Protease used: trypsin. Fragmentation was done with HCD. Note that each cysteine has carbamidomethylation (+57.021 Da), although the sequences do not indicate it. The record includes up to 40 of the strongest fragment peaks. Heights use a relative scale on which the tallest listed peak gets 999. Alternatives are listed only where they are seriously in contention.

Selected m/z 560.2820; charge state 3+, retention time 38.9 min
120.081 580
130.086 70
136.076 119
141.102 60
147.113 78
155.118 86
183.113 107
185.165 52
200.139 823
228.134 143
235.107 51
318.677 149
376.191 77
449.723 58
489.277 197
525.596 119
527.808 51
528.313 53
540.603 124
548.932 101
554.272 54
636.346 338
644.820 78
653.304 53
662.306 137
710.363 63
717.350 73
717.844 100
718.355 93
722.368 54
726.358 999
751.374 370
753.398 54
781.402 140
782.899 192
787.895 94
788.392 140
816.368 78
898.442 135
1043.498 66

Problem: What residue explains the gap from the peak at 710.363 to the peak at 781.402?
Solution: A difference of 71.039 is observed; it matches alanine (A), residue mass 71.037.

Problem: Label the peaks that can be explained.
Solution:
| m/z | ion |
|---|---|
| 147.113 | y1 |
| 489.277 | y4 |
| 636.346 | y5 |
| 318.677 | y5^2+ |
| 751.374 | y6 |
| 376.191 | y6^2+ |
| 898.442 | y7 |
| 449.723 | y7^2+ |
| 644.820 | y10^2+ |
| 726.358 | y11^2+ |
| 782.899 | y12^2+ |
| 228.134 | b2 |
| 710.363 | b5 |
| 781.402 | b6 |
| 1043.498 | b8 |
| 130.086 | y1-NH3 |
| 717.350 | y11-H2O^2+ |
| 717.844 | y11-NH3^2+ |
| 200.139 | a2 |
| 235.107 | YA internal |
| 554.272 | YRYA internal |
| 120.081 | Imm-F |
| 136.076 | Imm-Y |

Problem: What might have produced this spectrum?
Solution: NIYRYAFDFARDK
Probability correct: 0.99
Runners-up: -